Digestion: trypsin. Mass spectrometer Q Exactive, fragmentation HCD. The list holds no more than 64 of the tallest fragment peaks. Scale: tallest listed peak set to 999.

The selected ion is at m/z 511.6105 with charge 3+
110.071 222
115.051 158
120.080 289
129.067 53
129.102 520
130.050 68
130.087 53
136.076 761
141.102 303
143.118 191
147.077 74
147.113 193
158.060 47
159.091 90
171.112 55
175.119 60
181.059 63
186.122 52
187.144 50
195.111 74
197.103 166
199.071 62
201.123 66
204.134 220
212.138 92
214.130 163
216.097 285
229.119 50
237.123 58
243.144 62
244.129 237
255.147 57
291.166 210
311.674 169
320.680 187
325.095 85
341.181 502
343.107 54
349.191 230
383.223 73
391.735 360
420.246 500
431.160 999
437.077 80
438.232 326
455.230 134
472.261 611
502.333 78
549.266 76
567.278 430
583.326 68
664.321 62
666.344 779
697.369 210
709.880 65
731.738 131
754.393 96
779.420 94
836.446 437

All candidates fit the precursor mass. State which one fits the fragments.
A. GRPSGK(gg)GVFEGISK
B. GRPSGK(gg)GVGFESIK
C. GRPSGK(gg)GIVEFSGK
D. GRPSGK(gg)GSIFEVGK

Best fit: C

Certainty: confident, 99%
Identified fragments:
mz,ion
120.080,F immonium
129.102,y1-H2O
130.087,y1-NH3
147.113,y1
186.122,y2-H2O
197.103,b2-NH3
204.134,y2
214.130,b2
291.166,y3
349.191,b6++
438.232,y4
455.230,b5
549.266,y5-H2O
567.278,y5
666.344,y6
697.369,b6
754.393,b7
779.420,y7
836.446,y8